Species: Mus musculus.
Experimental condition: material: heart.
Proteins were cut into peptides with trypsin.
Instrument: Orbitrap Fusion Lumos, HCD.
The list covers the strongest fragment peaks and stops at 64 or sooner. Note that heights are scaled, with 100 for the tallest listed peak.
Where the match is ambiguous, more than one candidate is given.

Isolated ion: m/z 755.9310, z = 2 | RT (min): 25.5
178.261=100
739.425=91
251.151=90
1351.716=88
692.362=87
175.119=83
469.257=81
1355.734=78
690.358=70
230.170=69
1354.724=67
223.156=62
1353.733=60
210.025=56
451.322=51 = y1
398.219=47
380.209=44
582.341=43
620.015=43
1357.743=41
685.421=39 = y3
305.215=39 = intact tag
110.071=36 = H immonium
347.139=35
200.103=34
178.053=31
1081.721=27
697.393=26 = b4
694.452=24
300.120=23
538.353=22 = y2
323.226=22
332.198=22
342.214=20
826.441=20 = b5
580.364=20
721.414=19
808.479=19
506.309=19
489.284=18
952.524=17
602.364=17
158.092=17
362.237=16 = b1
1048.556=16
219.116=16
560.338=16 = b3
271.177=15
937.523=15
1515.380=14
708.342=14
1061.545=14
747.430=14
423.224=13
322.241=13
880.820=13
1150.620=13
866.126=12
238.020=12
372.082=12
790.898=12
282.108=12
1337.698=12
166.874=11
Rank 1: (tmtpro)-GPTHEFSK(tmtpro)
P(correct): 0.90
Theoretical neutral mass: 1509.8437 Da
Share of listed intensity explained: 12%
Bonds covered: 6 of 7
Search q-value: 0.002
Neutral mass: 1509.847 Da
Order not fixed by the main ion series: P2-T3